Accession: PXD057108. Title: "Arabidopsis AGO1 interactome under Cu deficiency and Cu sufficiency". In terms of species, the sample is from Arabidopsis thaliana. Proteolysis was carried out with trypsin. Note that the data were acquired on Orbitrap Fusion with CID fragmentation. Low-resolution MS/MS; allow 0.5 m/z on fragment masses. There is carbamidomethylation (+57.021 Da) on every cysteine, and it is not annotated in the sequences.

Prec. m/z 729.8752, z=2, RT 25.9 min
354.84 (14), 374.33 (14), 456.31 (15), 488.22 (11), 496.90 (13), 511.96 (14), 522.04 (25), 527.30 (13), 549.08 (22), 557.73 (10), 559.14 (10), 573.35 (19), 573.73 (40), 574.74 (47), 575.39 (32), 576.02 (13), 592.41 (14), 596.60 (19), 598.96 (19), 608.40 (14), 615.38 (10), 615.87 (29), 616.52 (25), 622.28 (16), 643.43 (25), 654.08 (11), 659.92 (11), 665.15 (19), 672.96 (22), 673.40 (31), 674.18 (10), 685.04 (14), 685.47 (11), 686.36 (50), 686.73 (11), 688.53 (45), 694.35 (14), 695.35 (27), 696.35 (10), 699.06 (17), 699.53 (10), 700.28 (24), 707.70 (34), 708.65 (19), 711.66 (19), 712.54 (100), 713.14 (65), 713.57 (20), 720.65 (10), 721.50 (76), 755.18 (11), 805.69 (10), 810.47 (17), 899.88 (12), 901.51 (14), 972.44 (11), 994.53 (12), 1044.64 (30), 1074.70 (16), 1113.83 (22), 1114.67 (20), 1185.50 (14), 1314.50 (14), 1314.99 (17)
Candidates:
  TMAERDPVAAAAQK	good
PTMs: none
Formula: C60H103N19O21S
Intensity explained: 5%
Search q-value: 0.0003
Neutral mass: 1457.736 Da
Order taken from the database: T1-V8, A10-K14
Marked peaks:
686.36	b6-H2O
488.22	y5
559.14	y6